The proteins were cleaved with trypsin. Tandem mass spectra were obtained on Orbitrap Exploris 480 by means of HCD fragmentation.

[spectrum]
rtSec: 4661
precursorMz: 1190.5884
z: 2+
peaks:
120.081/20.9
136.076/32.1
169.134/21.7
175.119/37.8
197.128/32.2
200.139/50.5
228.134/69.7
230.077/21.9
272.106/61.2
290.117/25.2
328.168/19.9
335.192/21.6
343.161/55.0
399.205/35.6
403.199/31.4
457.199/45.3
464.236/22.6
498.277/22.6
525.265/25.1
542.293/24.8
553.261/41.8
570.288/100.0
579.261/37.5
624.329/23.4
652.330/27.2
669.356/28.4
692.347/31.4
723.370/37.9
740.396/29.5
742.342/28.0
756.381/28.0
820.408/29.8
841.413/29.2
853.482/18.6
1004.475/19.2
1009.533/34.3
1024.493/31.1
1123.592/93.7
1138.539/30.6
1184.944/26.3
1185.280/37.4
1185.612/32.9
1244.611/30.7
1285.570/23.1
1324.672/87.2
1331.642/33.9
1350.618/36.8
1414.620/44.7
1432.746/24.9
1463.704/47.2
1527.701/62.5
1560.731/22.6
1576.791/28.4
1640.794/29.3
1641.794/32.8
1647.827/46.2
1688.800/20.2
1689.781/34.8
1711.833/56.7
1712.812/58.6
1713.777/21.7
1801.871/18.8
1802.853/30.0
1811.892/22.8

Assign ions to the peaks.
y3 +STK	335.192
y4 +E	464.236
y5 +D	579.261
y6 +L	692.347
y7 +Q	820.408
y9 +GF	1024.493
y10 +N	1138.539
y11 +M[Oxidation]	1285.570
y12 +E	1414.620
y13 +I	1527.701
y14 +I	1640.794
y15 +A	1711.833
b2 +NL	228.134
b3 +D	343.161
b4 +N	457.199
b5 +L	570.288
b6 +V	669.356
b7 +A	740.396
b8 +I	853.482
y12-CH4SO	1350.618
y13-CH4SO	1463.704
y14-CH4SO	1576.791
y15-CH4SO	1647.827
b5-NH3	553.261
b6-NH3	652.330
b7-NH3	723.370
a2	200.139
a5	542.293
int(DN)	230.077
Imm-F	120.081
y14 13C	1641.794

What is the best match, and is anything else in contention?
- NLDNLVAIIEM[Oxidation]NGFQLDESTK (0.99)
Probable second peptide in the scan: ASMLYVPVMAVDEVYVIENNSPLYDEMLAHR [z=3] - y1 175.119, b3 290.117, b4 403.199, y6 756.381, y10 1244.611, y11 1331.642